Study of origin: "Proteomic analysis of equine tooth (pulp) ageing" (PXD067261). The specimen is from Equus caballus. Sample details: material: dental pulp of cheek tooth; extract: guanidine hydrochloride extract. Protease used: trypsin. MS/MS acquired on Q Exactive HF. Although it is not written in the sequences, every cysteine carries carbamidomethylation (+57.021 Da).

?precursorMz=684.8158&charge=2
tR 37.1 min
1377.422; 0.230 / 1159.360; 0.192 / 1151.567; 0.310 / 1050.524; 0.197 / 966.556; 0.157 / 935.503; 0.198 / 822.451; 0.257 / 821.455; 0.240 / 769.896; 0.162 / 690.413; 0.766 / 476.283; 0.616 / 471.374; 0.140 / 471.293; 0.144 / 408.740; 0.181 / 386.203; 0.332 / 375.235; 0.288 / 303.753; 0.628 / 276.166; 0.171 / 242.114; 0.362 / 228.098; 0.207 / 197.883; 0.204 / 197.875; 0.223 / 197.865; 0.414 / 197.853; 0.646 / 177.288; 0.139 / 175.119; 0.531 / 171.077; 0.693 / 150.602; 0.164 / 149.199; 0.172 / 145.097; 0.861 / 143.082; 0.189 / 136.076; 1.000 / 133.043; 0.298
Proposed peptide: GCTDNMTLTVTR
Probability correct: 0.99
Chemical formula: C53H93N17O21S2
Error: -0.2 ppm
Intensity explained: 32%
Source protein: PDZ and LIM domain 1 (PDLIM1, A0A9L0S3Z5)
Precursor neutral mass: 1367.617 Da
Fragment matches: imm. C(cam) (133.04), y1 (175.12), y2 (276.17), y3 (375.24), y4 (476.28), y6 (690.41), y7 (821.46), y8 (935.50), y9 (1050.52), y10 (1151.57)